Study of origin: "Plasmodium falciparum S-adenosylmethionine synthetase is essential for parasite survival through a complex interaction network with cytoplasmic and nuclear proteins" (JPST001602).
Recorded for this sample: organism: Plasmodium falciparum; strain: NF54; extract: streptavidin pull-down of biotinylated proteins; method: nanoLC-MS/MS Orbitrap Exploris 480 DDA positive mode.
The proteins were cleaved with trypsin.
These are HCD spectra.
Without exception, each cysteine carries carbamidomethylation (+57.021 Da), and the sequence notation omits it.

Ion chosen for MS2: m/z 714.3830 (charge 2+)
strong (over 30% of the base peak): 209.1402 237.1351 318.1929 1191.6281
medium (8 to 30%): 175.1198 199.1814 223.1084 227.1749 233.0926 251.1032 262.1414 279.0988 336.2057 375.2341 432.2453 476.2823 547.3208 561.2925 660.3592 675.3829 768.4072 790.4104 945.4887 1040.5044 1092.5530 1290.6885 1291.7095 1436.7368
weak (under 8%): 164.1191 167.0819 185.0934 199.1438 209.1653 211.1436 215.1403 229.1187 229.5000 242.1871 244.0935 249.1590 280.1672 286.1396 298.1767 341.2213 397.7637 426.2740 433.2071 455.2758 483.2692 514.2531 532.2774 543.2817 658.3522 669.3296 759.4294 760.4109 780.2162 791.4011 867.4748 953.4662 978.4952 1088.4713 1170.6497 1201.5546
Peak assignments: 262.1414 is y2 +DK; 432.2453 is y4 +GL; 561.2925 is y5 +E; 660.3592 is y6 +V; 759.4294 is y7 +V; 945.4887 is y9 +GE; 1092.5530 is y10 +F; 1191.6281 is y11 +V; 1290.6885 is y12 +V; 237.1351 is b2 +HV; 336.2057 is b3 +V; 483.2692 is b4 +F; 669.3296 is b6 +GE; 768.4072 is b7 +V; 867.4748 is b8 +V; 543.2817 is y5-H2O; 318.1929 is b3-H2O; 978.4952 is b9-H2O; 209.1402 is a2; 455.2758 is a4; 199.1438 is int. VV; 229.1187 is int. EV; 286.1396 is int. GEV; 433.2071 is int. VFGE
Best match: HVVFGEVVEGLDK [high, 99%]
PTMs: none | Calculated mass: 1426.7456 Da | Precursor error: +4.1 ppm | Bond coverage: 9 of 12 | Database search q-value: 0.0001 | Neutral mass: 1426.751 Da | Residues whose order the peaks leave open: G5-E6, G10-L11, D12-K13
Likely also present: YDPSLKPLSVSYDQATSLR (3+), giving 175.1198 is y1; 279.0988 is b2; 375.2341 is y3; 476.2823 is y4; 547.3208 is y5; 675.3829 is y6; 790.4104 is y7; 953.4662 is y8; 1040.5044 is y9; 1436.7368 is y13